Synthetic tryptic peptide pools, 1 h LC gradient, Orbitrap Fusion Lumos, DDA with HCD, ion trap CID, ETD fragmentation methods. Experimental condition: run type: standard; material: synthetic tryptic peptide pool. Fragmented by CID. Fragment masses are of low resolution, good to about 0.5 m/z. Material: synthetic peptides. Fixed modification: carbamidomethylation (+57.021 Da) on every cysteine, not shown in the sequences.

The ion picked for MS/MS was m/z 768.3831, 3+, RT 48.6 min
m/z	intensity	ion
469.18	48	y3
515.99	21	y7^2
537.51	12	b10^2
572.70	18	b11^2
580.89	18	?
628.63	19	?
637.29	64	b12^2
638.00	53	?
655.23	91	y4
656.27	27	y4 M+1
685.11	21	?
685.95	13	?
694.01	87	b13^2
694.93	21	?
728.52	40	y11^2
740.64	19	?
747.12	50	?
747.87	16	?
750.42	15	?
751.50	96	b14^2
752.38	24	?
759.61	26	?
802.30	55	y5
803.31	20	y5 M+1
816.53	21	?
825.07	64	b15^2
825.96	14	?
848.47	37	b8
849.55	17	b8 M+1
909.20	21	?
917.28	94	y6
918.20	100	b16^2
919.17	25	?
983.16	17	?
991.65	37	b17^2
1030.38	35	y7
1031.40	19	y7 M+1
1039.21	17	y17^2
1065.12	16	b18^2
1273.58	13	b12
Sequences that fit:
1. LLNGLHLSPQAELDFWM(+15.99)M(+15.99)R (prob. 99%)
Chemical formula: C103H159N27O29S2 | Calculated mass: 2302.1238 Da | Precursor mass error: +1.6 ppm | Explained intensity: 72% | Bond coverage: 11 of 18 | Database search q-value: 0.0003 | Residues the ladder does not order: N3-S8, P9-Q10